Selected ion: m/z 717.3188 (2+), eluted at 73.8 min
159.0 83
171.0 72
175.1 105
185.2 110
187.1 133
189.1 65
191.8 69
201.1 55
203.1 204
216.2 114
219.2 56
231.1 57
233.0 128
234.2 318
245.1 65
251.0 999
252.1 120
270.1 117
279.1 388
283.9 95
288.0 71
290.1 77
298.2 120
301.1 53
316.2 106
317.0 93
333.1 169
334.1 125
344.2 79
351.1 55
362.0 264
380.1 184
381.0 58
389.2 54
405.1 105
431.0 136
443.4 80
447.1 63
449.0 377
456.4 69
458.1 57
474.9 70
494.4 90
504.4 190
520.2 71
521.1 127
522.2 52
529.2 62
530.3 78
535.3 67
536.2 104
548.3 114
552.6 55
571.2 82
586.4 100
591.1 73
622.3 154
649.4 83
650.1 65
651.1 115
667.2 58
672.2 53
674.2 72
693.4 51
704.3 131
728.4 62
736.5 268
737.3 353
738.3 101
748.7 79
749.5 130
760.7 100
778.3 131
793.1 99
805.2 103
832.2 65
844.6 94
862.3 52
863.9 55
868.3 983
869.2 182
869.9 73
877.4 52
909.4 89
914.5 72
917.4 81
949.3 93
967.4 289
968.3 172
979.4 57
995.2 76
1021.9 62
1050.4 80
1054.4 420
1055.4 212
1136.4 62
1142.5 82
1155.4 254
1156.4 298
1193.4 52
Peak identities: 234.2 is y2, 251.0 is a2, 279.1 is b2, 316.2 is y3-17, 333.1 is y3, 362.0 is b3-18, 380.1 is b3, 381.0 is b3 iso1, 449.0 is b4-18, 535.3 is y5, 622.3 is y6, 737.3 is y7, 738.3 is y7 iso1, 868.3 is y8, 869.2 is y8 iso1, 967.4 is y9, 968.3 is y9 iso1, 1054.4 is y10, 1055.4 is y10 iso1, 1155.4 is y11
ID: DYTSVMDSMAVSK, probability 0.99
Formula: C59H96N14O23S2
Calculated monoisotopic mass: 1432.6214 Da
Matched intensity: 45%
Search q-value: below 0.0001
From protein: Peptidase, M20/M25/M40 family (HMPREF0389_00450, D6GS93)
Residues: 466-478
Neutral mass: 1432.623 Da
Order taken from the database: D1-Y2, M9-A10, S12-K13

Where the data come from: The sample was sourced from Filifactor alocis. Sample conditions: material: cells; medium: fastidious anaerobe agar; time: 3 days; extract: tryptic digest (PreOmics iST). Peptides were produced with trypsin as the protease. Instrument used: Orbitrap Fusion. Fragmentation used: HCD. Expect fragment mass errors of up to 0.5 m/z.